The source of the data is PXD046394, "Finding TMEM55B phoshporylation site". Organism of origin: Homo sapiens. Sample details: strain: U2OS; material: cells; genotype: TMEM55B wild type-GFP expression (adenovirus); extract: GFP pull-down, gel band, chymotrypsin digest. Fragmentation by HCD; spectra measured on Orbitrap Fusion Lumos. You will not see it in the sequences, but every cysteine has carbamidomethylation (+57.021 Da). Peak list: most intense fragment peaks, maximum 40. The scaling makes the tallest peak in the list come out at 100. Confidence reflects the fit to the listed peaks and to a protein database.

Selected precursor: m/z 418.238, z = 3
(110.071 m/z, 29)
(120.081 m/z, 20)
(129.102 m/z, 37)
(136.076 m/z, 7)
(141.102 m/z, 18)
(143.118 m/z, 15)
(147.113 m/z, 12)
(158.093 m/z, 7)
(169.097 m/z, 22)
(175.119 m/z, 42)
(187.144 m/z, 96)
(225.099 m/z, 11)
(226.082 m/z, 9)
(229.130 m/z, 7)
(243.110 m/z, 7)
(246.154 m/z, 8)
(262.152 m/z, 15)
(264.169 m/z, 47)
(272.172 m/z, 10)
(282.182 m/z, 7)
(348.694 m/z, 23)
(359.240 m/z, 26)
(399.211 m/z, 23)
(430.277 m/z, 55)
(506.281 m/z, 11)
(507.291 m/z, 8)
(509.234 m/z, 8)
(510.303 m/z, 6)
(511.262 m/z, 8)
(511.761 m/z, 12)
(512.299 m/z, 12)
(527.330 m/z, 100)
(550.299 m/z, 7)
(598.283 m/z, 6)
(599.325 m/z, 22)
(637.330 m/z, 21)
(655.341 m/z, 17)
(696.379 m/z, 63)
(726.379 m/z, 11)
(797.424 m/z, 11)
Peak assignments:
527.330 y5
430.277 y4
264.169 y5++
175.119 y1
359.240 y3
169.097 int(AP)
637.330 b7-H2O
141.102 int(AP-CO)
655.341 b7
726.379 b8
246.154 y2
550.299 b6-H2O
229.130 y2-NH3
158.093 y1-NH3
282.182 int(PAL)
510.303 y5-NH3
Possible sequences:
1) KPPSASSAPALAR (0.99)
Modified residues: none; Formula: C54H93N17O17; Calculated monoisotopic mass: 1251.6935 Da; Explained intensity: 46%; From protein: RNA-binding protein MEX3D (MEX3D, Q86XN8); Observed mass: 1251.692 Da; Stretches of unproven order: K1-S7
Further peaks fit a co-eluting peptide: TLQNTPSLHSR [z=3] - y2 262.152, y3 399.211, y5 599.325, y6 696.379, y7 797.424